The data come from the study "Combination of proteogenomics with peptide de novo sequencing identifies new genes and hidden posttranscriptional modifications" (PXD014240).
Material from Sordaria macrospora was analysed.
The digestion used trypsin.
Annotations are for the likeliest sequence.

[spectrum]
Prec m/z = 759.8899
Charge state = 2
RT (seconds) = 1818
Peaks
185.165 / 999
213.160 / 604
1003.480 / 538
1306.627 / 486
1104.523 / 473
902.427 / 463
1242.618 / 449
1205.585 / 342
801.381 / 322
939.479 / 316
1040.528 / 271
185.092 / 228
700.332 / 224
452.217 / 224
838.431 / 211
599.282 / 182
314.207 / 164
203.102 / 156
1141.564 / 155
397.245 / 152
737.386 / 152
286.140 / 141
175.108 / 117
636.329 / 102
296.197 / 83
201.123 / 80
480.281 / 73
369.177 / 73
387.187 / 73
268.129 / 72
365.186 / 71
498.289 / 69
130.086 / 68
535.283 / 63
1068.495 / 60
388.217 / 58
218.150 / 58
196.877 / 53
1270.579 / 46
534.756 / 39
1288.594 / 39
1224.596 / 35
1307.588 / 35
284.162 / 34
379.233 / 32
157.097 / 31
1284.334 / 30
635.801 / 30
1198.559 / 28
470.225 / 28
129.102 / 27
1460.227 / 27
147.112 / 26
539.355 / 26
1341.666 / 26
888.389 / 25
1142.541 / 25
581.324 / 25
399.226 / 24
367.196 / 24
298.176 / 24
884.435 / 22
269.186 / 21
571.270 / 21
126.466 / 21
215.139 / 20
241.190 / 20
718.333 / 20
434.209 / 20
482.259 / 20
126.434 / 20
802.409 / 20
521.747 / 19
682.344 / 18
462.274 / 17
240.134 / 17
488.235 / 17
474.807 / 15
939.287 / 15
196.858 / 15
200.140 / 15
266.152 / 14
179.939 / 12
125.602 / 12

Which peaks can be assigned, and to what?
129.10,y1-H2O
130.09,y1-NH3
147.11,y1
175.11,internal-TT-CO
185.09,internal-TT-H2O
185.17,a2
200.14,y2-H2O
201.12,y2-NH3
203.10,internal-TT
213.16,b2
218.15,y2
296.20,b3-H2O
314.21,b3
365.19,y3
388.22,y4-CH4SO
397.25,b4-H2O
434.21,y4-H2O
452.22,y4
498.29,b5-H2O
599.28,y5
700.33,y6
737.39,y7-CH4SO
801.38,y7
838.43,y8-CH4SO
902.43,y8
939.48,y9-CH4SO
1003.48,y9
1040.53,y10-CH4SO
1104.52,y10
1242.62,y12-CH4SO
1306.63,y12

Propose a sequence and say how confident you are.
IVTTTTTTTFSM[+15.9949]AK (confident)

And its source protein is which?
Developmental regulator flbA (SMACR_00901, A0A8S8ZN86), residues 350 to 363 (other genes whose proteins hold it: 1).

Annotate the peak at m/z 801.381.
The ion observed at m/z 801.381 is y7. It represents the last 7 residues (TTFSMAK), charge 1+.

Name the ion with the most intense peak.
Ion: a2. m/z: 185.165. Corresponds to the first 2 residues (IV), charge 1+, minus CO.

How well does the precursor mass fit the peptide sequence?
Calculated m/z: 759.8896; error: +0.4 ppm.